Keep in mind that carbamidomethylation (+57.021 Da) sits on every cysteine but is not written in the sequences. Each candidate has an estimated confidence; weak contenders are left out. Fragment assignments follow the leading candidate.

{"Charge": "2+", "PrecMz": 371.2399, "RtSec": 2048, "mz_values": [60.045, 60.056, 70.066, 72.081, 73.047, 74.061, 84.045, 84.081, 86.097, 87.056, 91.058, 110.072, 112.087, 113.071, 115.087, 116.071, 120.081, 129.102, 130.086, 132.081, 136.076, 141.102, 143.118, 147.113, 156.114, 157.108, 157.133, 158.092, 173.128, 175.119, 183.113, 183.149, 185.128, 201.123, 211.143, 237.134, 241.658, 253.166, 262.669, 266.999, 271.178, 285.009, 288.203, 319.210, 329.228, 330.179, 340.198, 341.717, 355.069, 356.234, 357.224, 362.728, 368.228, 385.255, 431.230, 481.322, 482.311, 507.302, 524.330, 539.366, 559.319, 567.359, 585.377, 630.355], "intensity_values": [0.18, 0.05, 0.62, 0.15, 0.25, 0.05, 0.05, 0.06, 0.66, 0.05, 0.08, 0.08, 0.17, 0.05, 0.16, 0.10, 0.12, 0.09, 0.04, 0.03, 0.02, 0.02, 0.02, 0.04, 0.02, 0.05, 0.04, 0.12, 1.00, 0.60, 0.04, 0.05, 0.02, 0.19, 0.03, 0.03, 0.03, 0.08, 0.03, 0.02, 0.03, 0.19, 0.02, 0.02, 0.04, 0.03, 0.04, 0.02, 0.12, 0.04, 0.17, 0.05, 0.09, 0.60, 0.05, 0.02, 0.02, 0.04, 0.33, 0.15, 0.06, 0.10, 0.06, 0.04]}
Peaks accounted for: 70.07 is imm P | 84.08 is imm K-NH3 | 112.09 is imm R-NH3 | 129.10 is y1-H2O | 130.09 is y1-NH3 | 147.11 is y1 | 183.11 is b2-NH3 | 201.12 is y2-NH3 | 262.67 is b5++ | 356.23 is b3 | 362.73 is precursor-NH3++ | 368.23 is y4-H2O | 507.30 is b5-NH3 | 524.33 is b5
Putative peptide: KARAPAK (0.75)
Precursor neutral mass: 740.465 Da

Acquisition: Sample source (organism): Danio rerio. Proteomics of 6 day old zebrafish larvae comparing a stable C9orf72 knockdown line (C9-miR, synthetic miRNA) with wild-type siblings. The study asks how reduced C9orf72 function alters the larval proteome in an ALS/FTD model. Sample conditions: material: whole larvae; time: 6 days post fertilization. The sample was digested using trypsin. Measured on Q Exactive.